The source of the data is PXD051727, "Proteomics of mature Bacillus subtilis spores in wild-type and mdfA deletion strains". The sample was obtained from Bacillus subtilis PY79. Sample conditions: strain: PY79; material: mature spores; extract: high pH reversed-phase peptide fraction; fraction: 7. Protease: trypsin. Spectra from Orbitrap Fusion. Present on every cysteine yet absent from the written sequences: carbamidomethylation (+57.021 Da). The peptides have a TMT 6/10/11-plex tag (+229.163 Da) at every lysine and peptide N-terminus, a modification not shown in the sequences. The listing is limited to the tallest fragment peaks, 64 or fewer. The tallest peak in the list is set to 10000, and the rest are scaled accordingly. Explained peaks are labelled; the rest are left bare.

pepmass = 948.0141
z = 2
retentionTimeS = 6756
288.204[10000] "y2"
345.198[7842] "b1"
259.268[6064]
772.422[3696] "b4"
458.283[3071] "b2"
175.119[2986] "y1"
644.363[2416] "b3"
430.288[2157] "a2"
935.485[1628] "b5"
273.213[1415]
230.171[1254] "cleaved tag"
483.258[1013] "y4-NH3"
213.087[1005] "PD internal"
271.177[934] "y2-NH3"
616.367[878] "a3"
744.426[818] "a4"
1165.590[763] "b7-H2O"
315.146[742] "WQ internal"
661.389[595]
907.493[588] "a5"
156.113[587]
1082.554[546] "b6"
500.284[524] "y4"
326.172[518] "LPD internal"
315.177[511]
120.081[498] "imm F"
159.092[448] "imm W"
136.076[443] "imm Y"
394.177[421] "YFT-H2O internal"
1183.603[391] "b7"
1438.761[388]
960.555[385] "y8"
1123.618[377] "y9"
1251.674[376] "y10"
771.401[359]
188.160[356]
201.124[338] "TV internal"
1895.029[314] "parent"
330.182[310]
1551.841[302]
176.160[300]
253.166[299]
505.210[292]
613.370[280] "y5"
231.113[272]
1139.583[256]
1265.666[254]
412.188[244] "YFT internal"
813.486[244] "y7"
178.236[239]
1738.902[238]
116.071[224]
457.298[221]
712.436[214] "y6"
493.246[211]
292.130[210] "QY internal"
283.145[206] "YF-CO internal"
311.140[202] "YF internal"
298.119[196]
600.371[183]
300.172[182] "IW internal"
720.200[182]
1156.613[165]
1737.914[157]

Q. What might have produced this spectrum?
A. DIWQYFTVLPDIR (0.99)

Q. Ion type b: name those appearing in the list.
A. b1, b2, b3, b4, b5, b6 and b7.

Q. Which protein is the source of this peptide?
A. GMP synthase [glutamine-hydrolyzing] (guaA, P29727), residues 431 to 443.

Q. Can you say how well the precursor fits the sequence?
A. The error is -2.9 ppm, given a calculated m/z of 948.0169.